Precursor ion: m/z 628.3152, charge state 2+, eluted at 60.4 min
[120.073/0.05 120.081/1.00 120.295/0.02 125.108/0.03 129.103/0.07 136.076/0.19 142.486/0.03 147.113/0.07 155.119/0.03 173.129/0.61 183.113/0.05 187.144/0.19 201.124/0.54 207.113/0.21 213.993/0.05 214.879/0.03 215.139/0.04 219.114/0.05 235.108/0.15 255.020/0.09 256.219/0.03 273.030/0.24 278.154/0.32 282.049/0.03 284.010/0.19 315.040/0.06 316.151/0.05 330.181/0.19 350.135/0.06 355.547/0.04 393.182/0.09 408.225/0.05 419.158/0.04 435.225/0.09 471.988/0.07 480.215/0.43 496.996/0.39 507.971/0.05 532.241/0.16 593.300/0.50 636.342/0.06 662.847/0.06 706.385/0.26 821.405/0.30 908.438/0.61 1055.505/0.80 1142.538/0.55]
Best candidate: ISFSN[Deamidated]IISDMK [99%]
Modified residues: deamidation on N5
Formula: C55H90N12O19S
Theoretical neutral mass: 1254.6166 Da
Intensity explained: 77%
Backbone bonds with an ion: 10 of 10
Protein match: Small ribosomal subunit protein mS31 (MRPS31, Q92665)
Measured neutral mass: 1254.616 Da
Stretches of unproven order: none
Identified fragments: 120.081 = immonium F; 129.103 = y1-H2O; 147.113 = y1; 173.129 = a2; 183.113 = b2-H2O; 201.124 = b2; 207.113 = int. SF-CO; 235.108 = int. SF; 278.154 = y2; 316.151 = int. SN[Deamidated]I; 330.181 = b3-H2O; 350.135 = int. FSN[Deamidated]; 393.182 = y3; 435.225 = b4; 480.215 = y4; 532.241 = b5-H2O; 593.300 = y5; 706.385 = y6; 821.405 = y7; 908.438 = y8; 1055.505 = y9; 1142.538 = y10

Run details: organism=Homo sapiens. Peptides were generated by digestion with trypsin. Ions fragmented via HCD.